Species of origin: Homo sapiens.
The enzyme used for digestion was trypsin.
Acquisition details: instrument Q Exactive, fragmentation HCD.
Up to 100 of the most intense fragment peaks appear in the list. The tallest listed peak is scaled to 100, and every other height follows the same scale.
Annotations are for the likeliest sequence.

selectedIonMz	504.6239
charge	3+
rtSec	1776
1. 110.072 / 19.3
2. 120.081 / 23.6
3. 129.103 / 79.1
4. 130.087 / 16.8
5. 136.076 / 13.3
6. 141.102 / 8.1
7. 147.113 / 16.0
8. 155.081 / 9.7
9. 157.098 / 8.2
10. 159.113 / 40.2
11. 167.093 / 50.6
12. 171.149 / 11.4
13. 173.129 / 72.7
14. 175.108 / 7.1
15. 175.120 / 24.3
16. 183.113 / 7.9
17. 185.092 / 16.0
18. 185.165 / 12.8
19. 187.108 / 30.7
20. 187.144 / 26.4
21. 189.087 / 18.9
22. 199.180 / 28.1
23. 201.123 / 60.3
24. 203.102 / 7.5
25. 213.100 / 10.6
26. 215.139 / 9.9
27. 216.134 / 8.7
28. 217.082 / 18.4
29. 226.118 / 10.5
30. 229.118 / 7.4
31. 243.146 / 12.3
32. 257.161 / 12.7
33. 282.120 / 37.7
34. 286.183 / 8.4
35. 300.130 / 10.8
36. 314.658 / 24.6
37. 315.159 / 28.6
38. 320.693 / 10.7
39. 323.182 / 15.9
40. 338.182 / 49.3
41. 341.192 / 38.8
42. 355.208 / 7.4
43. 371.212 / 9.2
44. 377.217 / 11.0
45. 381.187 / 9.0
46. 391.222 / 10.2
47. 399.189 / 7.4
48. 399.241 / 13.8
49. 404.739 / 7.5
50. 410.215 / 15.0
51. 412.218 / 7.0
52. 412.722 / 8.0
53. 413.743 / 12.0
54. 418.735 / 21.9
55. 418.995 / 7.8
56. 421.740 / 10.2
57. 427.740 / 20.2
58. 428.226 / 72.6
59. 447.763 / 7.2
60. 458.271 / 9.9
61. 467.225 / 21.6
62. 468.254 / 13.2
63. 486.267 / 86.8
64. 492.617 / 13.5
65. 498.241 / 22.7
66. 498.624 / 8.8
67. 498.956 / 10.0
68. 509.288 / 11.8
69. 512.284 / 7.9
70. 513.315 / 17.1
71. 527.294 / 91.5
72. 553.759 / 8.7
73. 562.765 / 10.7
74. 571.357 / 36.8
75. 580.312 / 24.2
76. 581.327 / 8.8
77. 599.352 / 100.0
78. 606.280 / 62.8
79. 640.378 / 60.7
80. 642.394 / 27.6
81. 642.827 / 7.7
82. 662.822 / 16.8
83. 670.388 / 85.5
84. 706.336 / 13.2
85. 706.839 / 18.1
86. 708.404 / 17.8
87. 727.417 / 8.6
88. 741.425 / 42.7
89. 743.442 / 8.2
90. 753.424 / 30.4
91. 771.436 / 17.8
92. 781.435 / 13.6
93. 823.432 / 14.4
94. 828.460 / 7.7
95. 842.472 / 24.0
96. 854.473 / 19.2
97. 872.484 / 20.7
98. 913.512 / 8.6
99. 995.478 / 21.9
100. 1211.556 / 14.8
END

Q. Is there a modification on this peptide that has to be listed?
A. Yes. The peptide carries the following: carbamidomethylation on H12.

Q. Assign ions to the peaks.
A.
| m/z | ion |
|---|---|
| 599.35 | b(5) |
| 527.29 | y(4) |
| 486.27 | b(4) |
| 670.39 | b(6) |
| 129.10 | y(1)-H2O |
| 428.23 | y(3) |
| 640.38 | y(5) |
| 741.43 | y(6) |
| 341.19 | y(2) |
| 571.36 | a(5) |
| 753.42 | b(7)-H2O |
| 642.39 | a(6) |
| 842.47 | y(7) |
| 872.48 | b(8) |
| 427.74 | b(8)-H2O++ |
| 110.07 | immonium H |
| 854.47 | b(8)-H2O |
| 771.44 | b(7) |
| 130.09 | y(1)-NH3 |
| 147.11 | y(1) |
| 323.18 | y(2)-H2O |
| 410.22 | y(3)-H2O |
| 468.25 | b(4)-H2O |
| 509.29 | y(4)-H2O |
| 377.22 | b(7)-H2O++ |
| 320.69 | y(5)++ |
| 421.74 | y(7)++ |
| 498.96 | precursor-H2O+++ M+1 |
| 458.27 | a(4) |
| 371.21 | y(6)++ |
| 381.19 | internal VSH[+57.0215] |
| 498.62 | precursor-H2O+++ |
| 913.51 | y(8) |
| 743.44 | a(7) |

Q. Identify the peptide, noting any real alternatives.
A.
1. RLESIATTLVSH[+57.0215]K (90%)